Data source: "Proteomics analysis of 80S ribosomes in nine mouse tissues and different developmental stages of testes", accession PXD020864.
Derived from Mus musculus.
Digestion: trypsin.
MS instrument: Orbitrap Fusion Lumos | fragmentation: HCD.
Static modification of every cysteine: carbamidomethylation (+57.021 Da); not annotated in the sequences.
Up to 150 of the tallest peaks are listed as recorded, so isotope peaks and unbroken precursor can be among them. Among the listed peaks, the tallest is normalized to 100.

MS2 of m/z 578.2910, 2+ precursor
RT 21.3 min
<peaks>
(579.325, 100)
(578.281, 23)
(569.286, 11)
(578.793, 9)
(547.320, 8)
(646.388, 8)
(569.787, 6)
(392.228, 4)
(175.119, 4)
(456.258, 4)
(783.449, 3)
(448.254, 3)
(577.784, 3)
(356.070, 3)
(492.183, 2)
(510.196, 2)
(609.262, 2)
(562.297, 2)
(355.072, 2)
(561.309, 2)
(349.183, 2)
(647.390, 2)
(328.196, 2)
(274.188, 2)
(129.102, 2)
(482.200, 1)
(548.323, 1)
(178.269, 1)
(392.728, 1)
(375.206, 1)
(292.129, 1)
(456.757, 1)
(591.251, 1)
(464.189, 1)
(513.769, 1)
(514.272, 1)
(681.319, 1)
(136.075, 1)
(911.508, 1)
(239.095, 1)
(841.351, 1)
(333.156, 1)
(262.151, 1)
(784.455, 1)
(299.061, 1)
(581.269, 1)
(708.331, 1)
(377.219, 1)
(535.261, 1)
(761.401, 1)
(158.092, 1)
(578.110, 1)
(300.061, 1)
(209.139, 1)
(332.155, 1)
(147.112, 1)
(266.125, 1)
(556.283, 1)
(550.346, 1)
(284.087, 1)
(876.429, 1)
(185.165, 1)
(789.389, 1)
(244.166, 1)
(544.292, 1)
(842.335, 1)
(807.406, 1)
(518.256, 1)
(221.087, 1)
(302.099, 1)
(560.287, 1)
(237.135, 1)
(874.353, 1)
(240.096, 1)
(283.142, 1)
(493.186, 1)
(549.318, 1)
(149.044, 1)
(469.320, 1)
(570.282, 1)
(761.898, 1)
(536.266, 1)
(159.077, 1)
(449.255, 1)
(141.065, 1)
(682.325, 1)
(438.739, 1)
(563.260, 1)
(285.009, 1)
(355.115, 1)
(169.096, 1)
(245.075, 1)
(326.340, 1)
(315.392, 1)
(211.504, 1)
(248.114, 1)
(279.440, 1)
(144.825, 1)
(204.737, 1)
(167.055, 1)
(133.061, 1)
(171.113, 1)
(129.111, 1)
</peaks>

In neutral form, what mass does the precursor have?
A neutral mass of 1154.567 Da follows from (m/z − 1.00728) × 2.

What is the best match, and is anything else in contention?
#1 EDGAHVVVSSR, high, 99%

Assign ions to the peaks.
158.092	y1-NH3
175.119	y1
209.139	int. HV-CO
237.135	int. HV
245.075	b2
262.151	y2
266.125	int. GAH
284.087	b3-H2O
302.099	b3
332.155	y3-NH3
349.183	y3
392.228	y7++
392.728	y7++ M+1
448.254	y4
449.255	y4 M+1
456.258	y9++
456.757	y9++ M+1
482.200	a5
492.183	b5-H2O
493.186	b5-H2O M+1
510.196	b5
513.769	y10++
514.272	y10++ M+1
547.320	y5
548.323	y5 M+1
569.286	precursor-H2O++
569.787	precursor-H2O++ M+1
581.269	a6
591.251	b6-H2O
609.262	b6
646.388	y6
647.390	y6 M+1
708.331	b7
783.449	y7
784.455	y7 M+1
789.389	b8-H2O
807.406	b8
876.429	b9-H2O
911.508	y9

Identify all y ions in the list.
y1, y2, y3, y4, y5, y6, y7, y9 and y10.

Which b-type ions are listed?
b2, b3, b5, b6, b7 and b8.

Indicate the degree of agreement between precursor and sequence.
That is an error of -0.5 ppm, since the calculated m/z is 578.2913.

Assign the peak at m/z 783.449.
The m/z 783.449 peak is y7, meaning the last 7 residues (HVVVSSR), charge 1+.